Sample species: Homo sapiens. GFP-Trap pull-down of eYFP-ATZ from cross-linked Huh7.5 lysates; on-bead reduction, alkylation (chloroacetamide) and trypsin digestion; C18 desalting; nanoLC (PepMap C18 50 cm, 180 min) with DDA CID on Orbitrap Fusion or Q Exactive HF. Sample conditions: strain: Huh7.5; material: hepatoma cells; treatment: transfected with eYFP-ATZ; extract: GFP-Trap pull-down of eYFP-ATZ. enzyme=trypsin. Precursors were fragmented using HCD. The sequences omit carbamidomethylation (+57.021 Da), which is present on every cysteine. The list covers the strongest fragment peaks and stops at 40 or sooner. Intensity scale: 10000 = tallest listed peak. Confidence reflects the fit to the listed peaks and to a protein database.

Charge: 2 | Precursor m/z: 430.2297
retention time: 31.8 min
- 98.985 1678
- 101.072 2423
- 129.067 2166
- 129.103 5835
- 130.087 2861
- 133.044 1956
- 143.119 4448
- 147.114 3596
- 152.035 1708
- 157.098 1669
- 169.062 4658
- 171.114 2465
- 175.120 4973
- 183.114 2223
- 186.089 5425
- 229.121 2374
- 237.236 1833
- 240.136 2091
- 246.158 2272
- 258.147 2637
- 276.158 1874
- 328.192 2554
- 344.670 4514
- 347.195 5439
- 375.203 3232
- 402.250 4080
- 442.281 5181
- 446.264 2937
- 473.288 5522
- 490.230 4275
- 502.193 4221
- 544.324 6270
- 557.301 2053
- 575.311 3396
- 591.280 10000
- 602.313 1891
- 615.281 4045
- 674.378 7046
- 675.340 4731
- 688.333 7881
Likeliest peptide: GQVEVAEK
Confidence in the match: almost certain
Also possible: none close
PTMs: none; Error: +0.2 ppm; Bond coverage: 6 of 7; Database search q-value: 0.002; From protein: Arsenite methyltransferase (AS3MT, Q9HBK9); Stretches of unproven order: G1-Q2
Interpreted peaks:
101.072	Q immonium
129.103	y1-H2O
130.087	y1-NH3
147.114	y1
169.062	b2-NH3
186.089	b2
258.147	y2-H2O
276.158	y2
328.192	int. VEV
347.195	y3
446.264	y4
557.301	y5-H2O
575.311	y5
674.378	y6